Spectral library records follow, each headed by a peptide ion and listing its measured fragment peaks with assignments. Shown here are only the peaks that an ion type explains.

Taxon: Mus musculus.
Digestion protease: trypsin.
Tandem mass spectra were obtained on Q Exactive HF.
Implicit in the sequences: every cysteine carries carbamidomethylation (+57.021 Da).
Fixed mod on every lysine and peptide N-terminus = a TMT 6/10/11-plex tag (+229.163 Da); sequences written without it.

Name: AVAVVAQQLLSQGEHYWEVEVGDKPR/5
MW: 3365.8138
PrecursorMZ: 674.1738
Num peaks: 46
101.072 16 Q immonium
110.072 20 H immonium
136.076 5 Y immonium
171.113 4 VA internal
175.119 7 y1+
200.103 14 AQ internal
201.124 6 LS internal
216.098 5 SQ internal
230.171 13 tag ion
257.125 5 QQ internal
272.172 6 y2+
273.135 5 HY-CO internal
301.130 6 HY internal
301.208 9 b1+
315.219 15 y3++
324.131 7 GEH internal
328.162 4 AQQ internal
400.277 18 b2+
443.319 4 a3+
450.778 8 y6++
455.318 5 KP internal
471.314 64 b3+
487.196 4 GEHY internal
542.388 10 a4+
564.833 7 y8++
570.383 100 b4+
581.973 5 y12+++
629.357 7 y9++
629.431 19 y3+
669.451 53 b5+
715.693 10 y16+++
722.395 18 y10++
740.489 18 b6+
801.483 7 y5+
803.927 13 y11++
868.550 5 b7+
872.455 8 y12++
900.549 7 y6+
965.490 7 y14++
1029.598 7 y7+
1073.033 6 y16++
1128.657 6 y8+
1257.703 7 y9+
1443.781 11 y10+
1606.844 4 y11+
1607.856 4 y11+ M+1
Confidence: 0.99